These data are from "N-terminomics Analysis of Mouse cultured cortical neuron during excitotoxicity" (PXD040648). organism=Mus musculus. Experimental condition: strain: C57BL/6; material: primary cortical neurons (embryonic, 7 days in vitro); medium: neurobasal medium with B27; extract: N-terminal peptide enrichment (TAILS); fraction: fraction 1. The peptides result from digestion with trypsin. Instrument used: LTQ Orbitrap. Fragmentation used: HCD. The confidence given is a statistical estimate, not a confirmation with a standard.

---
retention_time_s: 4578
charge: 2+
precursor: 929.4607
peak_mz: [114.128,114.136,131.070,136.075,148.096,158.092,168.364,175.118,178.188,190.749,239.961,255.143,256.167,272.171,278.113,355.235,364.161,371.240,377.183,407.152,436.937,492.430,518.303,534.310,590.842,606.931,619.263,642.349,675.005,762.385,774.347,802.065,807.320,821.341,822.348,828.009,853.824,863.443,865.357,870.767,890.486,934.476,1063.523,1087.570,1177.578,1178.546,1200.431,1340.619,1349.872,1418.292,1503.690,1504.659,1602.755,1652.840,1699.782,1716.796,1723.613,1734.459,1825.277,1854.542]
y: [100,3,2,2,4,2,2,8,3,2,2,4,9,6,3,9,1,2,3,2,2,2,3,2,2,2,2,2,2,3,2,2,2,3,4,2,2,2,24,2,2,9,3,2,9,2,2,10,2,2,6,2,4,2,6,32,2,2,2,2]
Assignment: [+28.0313]-INVYYNEATGGNYVPR
Match probability: 90%
Mods: dimethylation on the N-terminus
Elemental formula: C84H124N22O26
Monoisotopic mass: 1856.9057 Da
Error: +0.6 ppm
Bonds covered: 13 of 15
Protein: Tubulin beta-4A chain (Tubb4a, Q9D6F9)
Residues: 47-62
Observed mass: 1856.907 Da
Residues whose order the peaks leave open: G10-N12
Labelled peaks: a1 114.128, Imm-Y 136.075, y1-NH3 158.092, y1 175.118, y2-NH3 255.143, b2 256.167, y2 272.171, internal YN 278.113, b3 355.235, y3 371.240, internal NVY 377.183, b4 518.303, y4 534.310, y7 762.385, y8 863.443, y9 934.476, y10 1063.523, y11 1177.578, y12 1340.619, y13 1503.690, y14 1602.755, y15-NH3 1699.782, y15 1716.796